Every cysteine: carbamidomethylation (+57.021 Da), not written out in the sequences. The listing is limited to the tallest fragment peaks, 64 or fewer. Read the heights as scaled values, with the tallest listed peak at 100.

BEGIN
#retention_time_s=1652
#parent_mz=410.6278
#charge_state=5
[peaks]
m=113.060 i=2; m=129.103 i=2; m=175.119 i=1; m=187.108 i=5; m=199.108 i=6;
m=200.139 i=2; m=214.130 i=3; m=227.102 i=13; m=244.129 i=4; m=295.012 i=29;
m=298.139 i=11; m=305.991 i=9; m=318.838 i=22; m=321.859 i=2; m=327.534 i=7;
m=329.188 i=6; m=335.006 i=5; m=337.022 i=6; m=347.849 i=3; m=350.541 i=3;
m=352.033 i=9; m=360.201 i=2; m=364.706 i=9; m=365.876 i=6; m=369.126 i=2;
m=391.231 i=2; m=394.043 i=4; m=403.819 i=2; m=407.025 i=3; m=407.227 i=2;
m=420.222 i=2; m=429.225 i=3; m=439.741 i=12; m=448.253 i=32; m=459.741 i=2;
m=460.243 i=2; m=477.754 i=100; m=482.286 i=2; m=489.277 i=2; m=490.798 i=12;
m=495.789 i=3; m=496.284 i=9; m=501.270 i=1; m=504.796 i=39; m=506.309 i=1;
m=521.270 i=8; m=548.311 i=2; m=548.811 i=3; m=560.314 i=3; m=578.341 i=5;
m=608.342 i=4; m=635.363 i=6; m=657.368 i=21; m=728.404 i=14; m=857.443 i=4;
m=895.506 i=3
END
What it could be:
1) KKQAPVENISPEAPAGKER [99%]
Formula: C88H149N27O29
Calculated monoisotopic mass: 2048.1015 Da
Explained intensity: 72%
Species: Homo sapiens
Measured neutral mass: 2048.103 Da
Residues whose order the peaks leave open: Q3-E7, G16-E18
What each peak is: y9 2+ 477.754, b9 2+ 504.796, b8 2+ 448.253, y9 3+ 318.838, y6 657.368, y7 728.404, internal PE 227.102, b8-NH3 2+ 439.741, internal PEA 298.139, y7 2+ 364.706, b9-NH3 2+ 496.284, y10 2+ 521.270, b10 3+ 365.876, internal PE-CO 199.108, y6 2+ 329.188, y8 857.443, b8 895.506, y8 2+ 429.225, b10 2+ 13C 548.811, b9-H2O 2+ 495.789, y10 3+ 347.849, precursor-H2O 5+ 407.025, y5 560.314, b10 2+ 548.311, precursor-NH3 5+ 407.227, y4 489.277, y8-H2O 2+ 420.222, b7 2+ 391.231, b2 2+ 129.103, y1 175.119

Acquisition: The biological material was derived from Homo sapiens. The protein sample was treated with trypsin for digestion. The technique used to fragment the peptides was HCD.